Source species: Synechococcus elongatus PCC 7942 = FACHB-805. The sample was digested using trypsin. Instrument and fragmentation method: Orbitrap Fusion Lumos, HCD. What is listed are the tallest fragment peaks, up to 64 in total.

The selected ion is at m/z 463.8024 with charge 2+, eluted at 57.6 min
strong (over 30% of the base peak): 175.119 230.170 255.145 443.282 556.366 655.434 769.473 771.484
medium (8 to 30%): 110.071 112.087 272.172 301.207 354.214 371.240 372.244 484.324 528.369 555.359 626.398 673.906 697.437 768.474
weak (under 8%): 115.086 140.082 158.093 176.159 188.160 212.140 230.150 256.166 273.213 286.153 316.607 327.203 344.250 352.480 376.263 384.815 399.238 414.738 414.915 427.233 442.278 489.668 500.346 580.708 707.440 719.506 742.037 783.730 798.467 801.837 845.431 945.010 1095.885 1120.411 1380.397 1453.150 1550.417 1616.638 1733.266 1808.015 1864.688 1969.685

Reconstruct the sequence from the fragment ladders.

The neutral mass is 925.590 Da for the 2+ precursor at m/z 463.8024.

y fragments, read from the C-terminus, starting with one water and one proton (19.018):
y1 175.119: +156.101 = R
y2 272.172: +97.053 = P
y3 371.240: +99.068 = V
y4 484.324: +113.084 = L/I
y5 555.359: +71.035 = A
y6 626.398: +71.039 = A
The whole peptide (MH+) lies 300.20 above the last y ion, matching A with the terminal +229.16

For the b series, read from the N-terminus and start from a proton (1.007):
b1 301.207: +300.200 = A with the terminal +229.16
b2 372.244: +71.037 = A
b3 443.282: +71.038 = A
b4 556.366: +113.084 = L/I
b5 655.434: +99.068 = V
What remains between the final b ion and the whole peptide (MH+, less water)? 253.15 = a gap, perhaps P + R

Matched to [TMT6plex]-AAAIVPR, 925.591 Da calc. The masses do not tell L from I, so that choice is not read from the ladders.

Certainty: confident, 99%
Fragment ions:
- 175.119: y1+
- 272.172: y2+
- 371.240: y3+
- 484.324: y4+
- 555.359: y5+
- 626.398: y6+
- 301.207: b1+
- 372.244: b2+
- 443.282: b3+
- 556.366: b4+
- 655.434: b5+
- 158.093: y1-NH3+
- 255.145: y2-NH3+
- 354.214: y3-NH3+
- 273.213: a1+
- 344.250: a2+
- 528.369: a4+
- 256.166: int. AAI
- 112.087: imm R-NH3
- 230.170: cleaved tag